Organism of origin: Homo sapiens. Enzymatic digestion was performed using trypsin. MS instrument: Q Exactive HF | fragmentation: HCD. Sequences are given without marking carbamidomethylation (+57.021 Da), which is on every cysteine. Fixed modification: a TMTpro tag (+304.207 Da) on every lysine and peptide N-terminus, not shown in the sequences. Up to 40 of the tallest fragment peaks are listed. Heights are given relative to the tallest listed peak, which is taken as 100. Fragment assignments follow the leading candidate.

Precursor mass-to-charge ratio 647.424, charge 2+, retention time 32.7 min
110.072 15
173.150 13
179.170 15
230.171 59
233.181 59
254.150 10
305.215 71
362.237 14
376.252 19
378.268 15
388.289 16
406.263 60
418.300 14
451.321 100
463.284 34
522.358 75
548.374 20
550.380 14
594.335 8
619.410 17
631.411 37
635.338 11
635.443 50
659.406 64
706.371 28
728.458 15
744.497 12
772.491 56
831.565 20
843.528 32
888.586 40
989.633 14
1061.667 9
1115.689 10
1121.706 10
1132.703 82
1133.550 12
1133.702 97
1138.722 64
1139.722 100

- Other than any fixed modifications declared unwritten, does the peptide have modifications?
  No, nothing to report.

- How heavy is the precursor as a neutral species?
  It comes to 1292.833 Da, via (m/z − 1.00728) × 2.

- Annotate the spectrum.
  y1 = 451.321 | y2 = 522.358 | y3 = 635.443 | y5 = 831.565 | y6 = 888.586 | b1 = 406.263 | b2 = 463.284 | b4 = 659.406 | b5 = 772.491 | b6 = 843.528 | a1 = 378.268 | a4 = 631.411 | a5 = 744.497 | internal GPV = 254.150 | intact tag = 305.215

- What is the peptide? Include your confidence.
  TGPVLAK 95%

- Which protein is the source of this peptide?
  Bridging integrator 3 (BIN3, Q9NQY0), residues 151 to 157.

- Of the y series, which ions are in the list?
  y1, y2, y3, y5 and y6.